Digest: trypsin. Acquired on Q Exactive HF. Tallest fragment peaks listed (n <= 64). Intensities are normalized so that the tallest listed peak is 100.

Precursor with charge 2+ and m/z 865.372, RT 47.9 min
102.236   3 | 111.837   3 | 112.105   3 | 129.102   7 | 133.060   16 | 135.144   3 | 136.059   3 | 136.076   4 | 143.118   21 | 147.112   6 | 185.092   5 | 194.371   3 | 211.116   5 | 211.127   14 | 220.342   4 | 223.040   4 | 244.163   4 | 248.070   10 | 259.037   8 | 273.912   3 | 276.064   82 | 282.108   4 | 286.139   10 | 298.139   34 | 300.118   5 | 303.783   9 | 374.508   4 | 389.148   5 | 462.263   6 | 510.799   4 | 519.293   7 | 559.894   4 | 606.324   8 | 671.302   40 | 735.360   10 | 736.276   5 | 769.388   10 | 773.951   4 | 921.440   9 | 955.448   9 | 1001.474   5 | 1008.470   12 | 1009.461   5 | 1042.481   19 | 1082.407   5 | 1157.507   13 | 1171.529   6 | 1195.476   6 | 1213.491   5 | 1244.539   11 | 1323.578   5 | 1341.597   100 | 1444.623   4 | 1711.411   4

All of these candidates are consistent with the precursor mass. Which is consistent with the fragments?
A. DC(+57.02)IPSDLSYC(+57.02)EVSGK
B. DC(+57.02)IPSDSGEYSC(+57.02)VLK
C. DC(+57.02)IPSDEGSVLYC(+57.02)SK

B = DC(+57.02)IPSDSGEYSC(+57.02)VLK. Ion types: b and y; matched: 8 for A, 12 for B and 9 for C.

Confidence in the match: 99%
Fragment assignments: 129.10 (y1-H2O), 136.08 (imm Y), 147.11 (y1), 185.09 (internal-PS), 248.07 (a2), 276.06 (b2), 282.11 (internal-PSD-H2O), 300.12 (internal-PSD), 389.15 (b3), 519.29 (y4), 606.32 (y5), 671.30 (y12++), 769.39 (y6), 955.45 (y8), 1042.48 (y9), 1157.51 (y10), 1244.54 (y11), 1323.58 (y12-H2O), 1341.60 (y12)